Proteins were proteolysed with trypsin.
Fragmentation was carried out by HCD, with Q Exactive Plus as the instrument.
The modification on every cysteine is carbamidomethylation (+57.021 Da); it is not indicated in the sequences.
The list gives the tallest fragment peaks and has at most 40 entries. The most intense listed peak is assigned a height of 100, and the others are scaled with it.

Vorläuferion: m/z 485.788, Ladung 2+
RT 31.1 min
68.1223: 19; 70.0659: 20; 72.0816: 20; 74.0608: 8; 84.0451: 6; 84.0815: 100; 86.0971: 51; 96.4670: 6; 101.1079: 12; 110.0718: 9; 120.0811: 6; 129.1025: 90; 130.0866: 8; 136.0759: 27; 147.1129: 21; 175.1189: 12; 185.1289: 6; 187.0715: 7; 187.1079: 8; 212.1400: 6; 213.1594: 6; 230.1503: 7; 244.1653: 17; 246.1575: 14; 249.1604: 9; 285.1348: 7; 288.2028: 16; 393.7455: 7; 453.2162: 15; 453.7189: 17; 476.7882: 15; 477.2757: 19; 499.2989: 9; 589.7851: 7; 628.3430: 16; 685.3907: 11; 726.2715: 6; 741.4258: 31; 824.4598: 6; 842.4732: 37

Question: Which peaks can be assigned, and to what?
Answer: 175.1189 [y1 +R], 499.2989 [y4 +LNP], 628.3430 [y5 +E], 741.4258 [y6 +L], 842.4732 [y7 +T], 230.1503 [b2 +KT], 824.4598 [y7-H2O], 212.1400 [b2-H2O], 101.1079 [a1], 477.2757 [precursor-NH3(2+)], 70.0659 [immonium P], 74.0608 [immonium T], 84.0451 [immonium E-H2O], 84.0815 [immonium K-NH3], 86.0971 [immonium L/I]

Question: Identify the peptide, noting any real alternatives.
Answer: KTLELNPR - 99%

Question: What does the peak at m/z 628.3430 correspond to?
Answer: What appears at m/z 628.3430 is y5, namely the last 5 residues (ELNPR), charge 1+.